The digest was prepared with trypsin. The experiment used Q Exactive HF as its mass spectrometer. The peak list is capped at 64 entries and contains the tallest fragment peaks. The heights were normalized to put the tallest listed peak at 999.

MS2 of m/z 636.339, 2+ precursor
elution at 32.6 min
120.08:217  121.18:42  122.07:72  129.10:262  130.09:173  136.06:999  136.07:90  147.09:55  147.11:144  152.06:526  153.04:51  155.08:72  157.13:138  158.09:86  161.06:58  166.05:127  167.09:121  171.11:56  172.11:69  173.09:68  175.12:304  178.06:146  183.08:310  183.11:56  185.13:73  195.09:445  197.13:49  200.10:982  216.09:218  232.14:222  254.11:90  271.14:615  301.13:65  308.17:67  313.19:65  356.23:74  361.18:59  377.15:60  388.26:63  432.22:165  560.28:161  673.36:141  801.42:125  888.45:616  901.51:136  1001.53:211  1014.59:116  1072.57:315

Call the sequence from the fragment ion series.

Charge 2+ and m/z 636.339 put the neutral mass of the precursor at 1270.663 Da.

The y series goes from the C-terminus, and its starting value is water plus a proton (19.018):
y1 175.12: +156.10 = R
y2 232.14: +57.02 = G
y3 361.18: +129.04 = E
y4 432.22: +71.04 = A
y5 560.28: +128.06 = Q
y6 673.36: +113.08 = L/I
y7 801.42: +128.06 = Q
y8 888.45: +87.03 = S
y9 1001.53: +113.08 = L/I
y10 1072.57: +71.04 = A
Subtract the last y ion from the whole peptide (MH+): 199.10 = a gap that may be A + Q (this step gives no order)

With a proton (1.007) as the starting point, the b ladder from the N-terminus reads:
b2 200.10: +199.09 = a gap that may be A + Q (this step gives no order)
b3 271.14: +71.04 = A

The steps fix <199.09>ALSQLQAEGR, where a mass stands for residues that they leave open. Mass does not tell L from I, so L stands for either.

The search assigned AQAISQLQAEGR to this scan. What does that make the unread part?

199.09: AQ, 199.096 by calculation
Its calculated mass is 1270.663 Da, and the precursor gives 1270.663.

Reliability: 99%
Marked peaks: 157.13 [int. AI-CO] | 158.09 [y1-NH3] | 172.11 [a2] | 175.12 [y1] | 183.08 [b2-NH3] | 185.13 [int. AI] | 200.10 [b2] | 232.14 [y2] | 254.11 [b3-NH3] | 271.14 [b3] | 313.19 [int. QAI] | 361.18 [y3] | 432.22 [y4] | 560.28 [y5] | 673.36 [y6] | 801.42 [y7] | 888.45 [y8] | 1001.53 [y9] | 1072.57 [y10]